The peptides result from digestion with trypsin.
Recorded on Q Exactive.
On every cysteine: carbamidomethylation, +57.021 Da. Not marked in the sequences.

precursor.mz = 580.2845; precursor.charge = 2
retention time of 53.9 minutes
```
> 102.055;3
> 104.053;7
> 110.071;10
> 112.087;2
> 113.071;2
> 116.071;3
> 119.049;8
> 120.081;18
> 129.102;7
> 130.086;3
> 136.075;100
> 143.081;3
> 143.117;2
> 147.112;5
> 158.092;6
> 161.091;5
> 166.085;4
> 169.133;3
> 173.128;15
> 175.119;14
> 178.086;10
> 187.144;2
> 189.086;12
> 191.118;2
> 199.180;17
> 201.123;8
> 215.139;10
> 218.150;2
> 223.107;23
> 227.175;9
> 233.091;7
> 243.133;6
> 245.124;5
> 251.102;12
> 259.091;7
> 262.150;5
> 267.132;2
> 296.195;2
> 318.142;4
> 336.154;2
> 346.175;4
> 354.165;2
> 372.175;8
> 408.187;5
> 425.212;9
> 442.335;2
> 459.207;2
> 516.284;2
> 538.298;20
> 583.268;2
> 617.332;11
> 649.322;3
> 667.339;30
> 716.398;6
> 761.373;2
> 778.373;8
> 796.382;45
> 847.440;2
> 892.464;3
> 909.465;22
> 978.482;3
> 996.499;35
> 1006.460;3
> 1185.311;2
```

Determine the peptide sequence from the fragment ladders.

Precursor record: m/z 580.2845 | charge 2+ | neutral mass 1158.554 Da.

y series | from C-terminus | start H2O + H+ (19.018):
y1 175.119: +156.101 = R
y2 262.150: +87.031 = S
y3 425.212: +163.062 = Y
y4 538.298: +113.086 = L/I
y5 667.339: +129.041 = E
y6 796.382: +129.043 = E
y7 909.465: +113.083 = L/I
y8 996.499: +87.034 = S
Subtracting the last y ion from MH+: 163.06 = Y

matched_peptide = YSIEELYSR; calculated_mass = 1158.556 Da. Telling L from I takes more than these masses.

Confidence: very high, 99%
Peak annotations:
- Imm-E, 102.055
- Imm-R-NH3, 112.087
- Imm-Y, 136.075
- y1-NH3, 158.092
- internal SI-CO, 173.128
- y1, 175.119
- internal SI, 201.123
- internal IE-CO, 215.139
- a2, 223.107
- b2-H2O, 233.091
- internal IE, 243.133
- y2-NH3, 245.124
- b2, 251.102
- internal EE, 259.091
- y2, 262.150
- b3-H2O, 346.175
- internal IEE-H2O, 354.165
- internal IEE, 372.175
- y3-NH3, 408.187
- y3, 425.212
- internal SIEE, 459.207
- y4, 538.298
- y5, 667.339
- y6-H2O, 778.373
- y6, 796.382
- y7, 909.465
- y8-H2O, 978.482
- y8, 996.499